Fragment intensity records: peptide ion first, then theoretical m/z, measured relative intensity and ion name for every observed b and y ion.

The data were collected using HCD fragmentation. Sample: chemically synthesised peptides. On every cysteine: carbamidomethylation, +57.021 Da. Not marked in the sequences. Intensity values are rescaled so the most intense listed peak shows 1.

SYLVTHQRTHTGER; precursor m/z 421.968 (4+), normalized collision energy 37
175.119  0.520 = y(1)
251.103  0.149 = b(2)
300.148  0.014 = y(5) 2+
350.672  0.017 = y(6) 2+
361.183  0.160 = y(3)
374.523  0.344 = y(9) 3+
408.206  0.196 = y(10) 3+
408.548  0.092 = b(10) 3+
428.723  0.099 = y(7) 2+
441.229  0.086 = y(11) 3+
462.231  0.267 = y(4)
478.924  0.015 = y(12) 3+
492.752  0.521 = y(8) 2+
561.282  0.543 = y(9) 2+
599.290  0.114 = y(5)
611.805  1.000 = y(10) 2+
612.318  0.662 = b(10) 2+
661.340  0.374 = y(11) 2+
700.337  0.113 = y(6)
717.882  0.046 = y(12) 2+

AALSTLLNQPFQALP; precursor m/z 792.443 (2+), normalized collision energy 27
116.071  1.000 = y(1)
229.155  0.266 = y(2)
256.166  0.148 = b(3)
444.245  0.301 = b(5)
557.329  0.305 = b(6)
670.413  0.221 = b(7)
912.515  0.730 = b(9)
1156.636  0.192 = b(11)
1284.695  0.163 = b(12)
1355.732  0.429 = b(13)

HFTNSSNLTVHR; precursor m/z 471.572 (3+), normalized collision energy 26
156.593  0.033 = y(2) 2+
175.119  0.198 = y(1)
206.127  0.040 = y(3) 2+
256.651  0.120 = y(4) 2+
285.135  0.213 = b(2)
294.132  0.045 = b(5) 2+
312.178  0.237 = y(2)
313.193  0.107 = y(5) 2+
337.648  0.016 = b(6) 2+
370.214  0.061 = y(6) 2+
394.670  0.013 = b(7) 2+
411.246  0.487 = y(3)
413.730  0.029 = y(7) 2+
451.212  0.081 = b(8) 2+
457.246  0.019 = y(8) 2+
500.225  0.144 = b(4)
501.736  0.062 = b(9) 2+
512.294  1.000 = y(4)
564.791  0.070 = y(10) 2+
587.257  0.190 = b(5)
625.378  0.267 = y(5)
674.289  0.101 = b(6)
739.421  0.248 = y(6)
788.332  0.382 = b(7)
826.453  0.035 = y(7)
901.416  0.048 = b(8)
913.485  0.022 = y(8)
1002.464  0.014 = b(9)
1027.528  0.010 = y(9)

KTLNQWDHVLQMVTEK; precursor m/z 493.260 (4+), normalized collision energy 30
147.113  0.422 = y(1)
189.105  0.023 = y(3) 2+
229.142  0.019 = b(4) 2+
238.639  0.029 = y(4) 2+
276.155  0.193 = y(2)
304.160  0.033 = y(5) 2+
343.234  0.074 = b(3)
377.203  1.000 = y(3)
457.277  0.026 = b(4)
476.271  0.630 = y(4)
512.254  0.552 = b(8) 2+
542.795  0.085 = y(9) 2+
561.788  0.556 = b(9) 2+
585.336  0.042 = b(5)
600.308  0.085 = y(10) 2+
607.312  0.503 = y(5)
618.330  0.644 = b(10) 2+
682.359  0.717 = b(11) 2+
693.348  0.125 = y(11) 2+
735.371  0.073 = y(6)
747.880  0.128 = b(12) 2+
848.455  0.041 = y(7)
886.442  0.041 = b(7)
947.523  0.030 = y(8)
1023.501  0.094 = b(8)

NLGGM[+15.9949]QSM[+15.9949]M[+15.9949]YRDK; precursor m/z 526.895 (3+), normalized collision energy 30
147.113  0.135 = y(1)
228.134  0.233 = b(2)
262.140  0.021 = y(2)
418.241  0.044 = y(3)
481.707  0.017 = y(7) 2+
489.213  0.023 = b(5)
545.736  0.056 = y(8) 2+
581.304  0.049 = y(4)
619.254  0.051 = y(9) 2+
647.765  0.103 = y(10) 2+
676.276  1.000 = y(11) 2+
728.340  0.056 = y(5)
732.818  0.066 = y(12) 2+
875.375  0.025 = y(6)
962.407  0.068 = y(7)
1090.466  0.021 = y(8)

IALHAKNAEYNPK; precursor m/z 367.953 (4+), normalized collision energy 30
147.113  0.499 = y(1)
185.128  0.231 = b(2)
244.166  1.000 = y(2)
358.208  0.217 = y(3)
391.200  0.503 = y(10) 3+
452.574  0.125 = y(12) 3+
482.248  0.063 = y(8) 2+
517.767  0.154 = y(9) 2+
521.272  0.417 = y(4)
586.296  0.467 = y(10) 2+
650.314  0.211 = y(5)
721.352  0.200 = y(6)
835.394  0.156 = y(7)
963.489  0.160 = y(8)

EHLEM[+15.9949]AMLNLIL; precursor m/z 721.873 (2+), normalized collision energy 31
132.102  0.073 = y(1)
245.186  0.297 = y(2)
267.109  0.125 = b(2)
364.158  0.117 = b(6) 2+
429.678  0.146 = b(7) 2+
486.220  0.099 = b(8) 2+
543.241  0.199 = b(9) 2+
599.783  0.342 = b(10) 2+
727.308  0.393 = b(6)
858.348  0.677 = b(7)
971.432  0.268 = b(8)
1085.475  1.000 = b(9)
1198.559  0.639 = b(10)

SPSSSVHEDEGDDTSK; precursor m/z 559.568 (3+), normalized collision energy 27
147.113  0.090 = y(1)
185.092  0.344 = b(2)
234.145  0.088 = y(2)
272.124  0.051 = b(3)
335.193  0.225 = y(3)
341.661  0.305 = b(7) 2+
406.183  0.156 = b(8) 2+
446.188  0.050 = b(5)
450.219  0.119 = y(4)
463.696  0.103 = b(9) 2+
528.217  0.100 = b(10) 2+
545.257  0.062 = b(6)
566.723  0.318 = y(10) 2+
614.242  0.120 = b(12) 2+
616.257  0.040 = y(11) 2+
622.268  0.108 = y(6)
659.773  0.088 = y(12) 2+
671.755  0.192 = b(13) 2+
703.289  0.153 = y(13) 2+
722.279  0.064 = b(14) 2+
746.805  1.000 = y(14) 2+
751.310  0.122 = y(7)
795.332  0.079 = y(15) 2+
866.337  0.179 = y(8)
995.380  0.282 = y(9)
1132.439  0.102 = y(10)

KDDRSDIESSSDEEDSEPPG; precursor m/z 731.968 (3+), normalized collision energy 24
173.092  0.228 = y(2)
244.129  0.010 = b(2)
270.145  1.000 = y(3)
359.156  0.010 = b(3)
359.162  0.010 = b(6) 2+
399.187  0.007 = y(4)
480.225  0.011 = b(8) 2+
523.741  0.007 = b(9) 2+
567.257  0.007 = b(10) 2+
668.287  0.032 = b(12) 2+
717.316  0.019 = b(6)
732.808  0.037 = b(13) 2+
797.329  0.056 = b(14) 2+
830.400  0.009 = b(7)
854.843  0.097 = b(15) 2+
898.359  0.091 = b(16) 2+
959.443  0.014 = b(8)
962.880  0.998 = b(17) 2+
1011.406  0.144 = b(18) 2+
1046.475  0.009 = b(9)
1335.566  0.009 = b(12)